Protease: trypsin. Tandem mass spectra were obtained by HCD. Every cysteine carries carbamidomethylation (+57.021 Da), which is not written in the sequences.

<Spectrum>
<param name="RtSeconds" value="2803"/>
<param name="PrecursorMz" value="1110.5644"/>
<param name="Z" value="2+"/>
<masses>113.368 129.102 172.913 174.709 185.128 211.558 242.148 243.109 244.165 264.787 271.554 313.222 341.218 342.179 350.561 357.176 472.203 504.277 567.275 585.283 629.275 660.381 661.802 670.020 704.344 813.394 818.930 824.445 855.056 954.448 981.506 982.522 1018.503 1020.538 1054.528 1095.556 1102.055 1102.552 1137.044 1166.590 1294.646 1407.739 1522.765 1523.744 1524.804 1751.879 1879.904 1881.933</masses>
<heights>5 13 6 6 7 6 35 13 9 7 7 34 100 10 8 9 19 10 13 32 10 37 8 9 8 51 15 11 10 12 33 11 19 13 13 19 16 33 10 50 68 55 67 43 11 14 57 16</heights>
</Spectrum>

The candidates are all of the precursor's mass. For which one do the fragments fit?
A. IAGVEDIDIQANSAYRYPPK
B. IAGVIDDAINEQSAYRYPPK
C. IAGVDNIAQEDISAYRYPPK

Candidate A. Matched b and y fragment ions: 17 for A, 10 for B and 9 for C.

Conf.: 0.99
Marked peaks:
m/z 129.102: y1-H2O
m/z 185.128: b2
m/z 242.148: b3
m/z 244.165: y2
m/z 313.222: a4
m/z 341.218: b4
m/z 357.176: int DIQ
m/z 504.277: y4
m/z 567.275: b6-H2O
m/z 585.283: b6
m/z 660.381: y5
m/z 813.394: b8
m/z 981.506: y8
m/z 1018.503: y18++
m/z 1054.528: b10
m/z 1095.556: y9
m/z 1102.055: precursor-NH3++
m/z 1102.552: precursor-NH3++ 13C
m/z 1166.590: y10
m/z 1294.646: y11
m/z 1407.739: y12
m/z 1522.765: y13
m/z 1879.904: b17